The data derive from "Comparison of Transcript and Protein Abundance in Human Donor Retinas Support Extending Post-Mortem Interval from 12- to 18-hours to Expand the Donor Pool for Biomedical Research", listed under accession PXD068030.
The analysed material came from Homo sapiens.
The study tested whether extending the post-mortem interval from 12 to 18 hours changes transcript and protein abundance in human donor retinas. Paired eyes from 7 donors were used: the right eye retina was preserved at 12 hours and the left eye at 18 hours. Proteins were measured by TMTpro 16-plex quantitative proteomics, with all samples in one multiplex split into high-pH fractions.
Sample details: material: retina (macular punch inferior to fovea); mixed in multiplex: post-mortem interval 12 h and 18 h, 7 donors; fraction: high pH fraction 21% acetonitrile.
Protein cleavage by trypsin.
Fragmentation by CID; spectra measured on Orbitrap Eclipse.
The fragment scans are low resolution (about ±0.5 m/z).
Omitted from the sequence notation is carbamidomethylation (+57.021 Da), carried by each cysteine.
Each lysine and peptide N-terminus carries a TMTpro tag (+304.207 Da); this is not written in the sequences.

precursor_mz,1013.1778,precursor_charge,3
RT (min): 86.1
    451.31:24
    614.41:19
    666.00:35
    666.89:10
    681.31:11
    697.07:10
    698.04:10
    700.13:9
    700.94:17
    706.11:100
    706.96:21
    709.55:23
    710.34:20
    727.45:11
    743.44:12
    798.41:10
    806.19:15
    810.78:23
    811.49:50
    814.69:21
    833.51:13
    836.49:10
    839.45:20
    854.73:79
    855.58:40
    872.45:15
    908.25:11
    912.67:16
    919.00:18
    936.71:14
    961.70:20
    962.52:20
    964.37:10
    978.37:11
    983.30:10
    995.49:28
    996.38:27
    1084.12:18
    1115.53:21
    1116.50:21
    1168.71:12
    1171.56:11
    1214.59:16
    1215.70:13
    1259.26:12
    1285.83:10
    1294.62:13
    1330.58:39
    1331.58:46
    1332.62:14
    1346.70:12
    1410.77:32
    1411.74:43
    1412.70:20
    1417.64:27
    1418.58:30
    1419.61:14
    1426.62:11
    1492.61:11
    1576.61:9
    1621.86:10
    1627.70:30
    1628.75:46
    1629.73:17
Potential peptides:
1) DIFEEDNYSPIPVVNEEEYK (confidence 0.90)
Chemical formula: C125[13C]14H207N25[15N]4O46; Error: +0.5 ppm; Explained intensity: 40%; Backbone bonds with an ion: 9 of 19; Protein: Exocyst complex component 6 (EXOC6, Q8TAG9); Location: 438-457; Precursor neutral mass: 3036.512 Da
Identified fragments: y1 = 451.31 | y2 = 614.41 | y3 = 743.44 | y4 = 872.45 | y6 = 1115.53 | y7 = 1214.59 | y9 = 1410.77 | y9²⁺ = 706.11 | y11²⁺ = 810.78 | y12²⁺ = 854.73 | b8 = 1330.58 | b8²⁺ = 666.00 | b9 = 1417.64 | b11 = 1627.70 | b11²⁺ = 814.69 | b13²⁺ = 912.67 | y7 iso1 = 1215.70 | b9 iso1 = 1418.58